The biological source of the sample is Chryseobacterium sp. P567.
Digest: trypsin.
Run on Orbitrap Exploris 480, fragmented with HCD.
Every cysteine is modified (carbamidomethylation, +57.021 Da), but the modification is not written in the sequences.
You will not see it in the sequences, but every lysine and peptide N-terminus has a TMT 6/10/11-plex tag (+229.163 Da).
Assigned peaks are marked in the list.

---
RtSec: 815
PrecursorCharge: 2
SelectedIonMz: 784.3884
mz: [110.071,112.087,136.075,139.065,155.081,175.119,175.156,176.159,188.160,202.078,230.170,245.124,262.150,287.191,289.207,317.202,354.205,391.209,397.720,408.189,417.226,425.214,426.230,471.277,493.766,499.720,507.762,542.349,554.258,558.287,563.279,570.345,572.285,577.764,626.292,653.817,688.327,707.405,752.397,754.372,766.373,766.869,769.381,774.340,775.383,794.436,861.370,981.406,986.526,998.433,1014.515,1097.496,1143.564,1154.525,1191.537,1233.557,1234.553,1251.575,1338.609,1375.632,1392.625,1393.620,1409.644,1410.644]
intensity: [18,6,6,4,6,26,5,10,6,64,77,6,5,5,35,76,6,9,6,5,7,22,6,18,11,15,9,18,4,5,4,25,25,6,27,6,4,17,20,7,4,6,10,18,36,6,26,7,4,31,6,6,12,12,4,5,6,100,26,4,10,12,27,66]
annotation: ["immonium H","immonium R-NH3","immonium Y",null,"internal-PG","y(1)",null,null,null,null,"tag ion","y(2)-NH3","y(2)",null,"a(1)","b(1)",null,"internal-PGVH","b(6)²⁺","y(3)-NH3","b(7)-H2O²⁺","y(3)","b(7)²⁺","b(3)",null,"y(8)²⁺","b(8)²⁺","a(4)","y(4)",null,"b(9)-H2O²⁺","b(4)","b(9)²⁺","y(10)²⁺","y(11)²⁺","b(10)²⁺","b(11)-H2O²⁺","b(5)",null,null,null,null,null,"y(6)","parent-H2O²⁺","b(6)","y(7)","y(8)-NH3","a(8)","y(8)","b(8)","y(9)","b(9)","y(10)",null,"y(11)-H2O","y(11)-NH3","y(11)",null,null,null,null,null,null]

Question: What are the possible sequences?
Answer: SPGVHSGYEYSR
Match confidence: 0.99
Runners-up: none close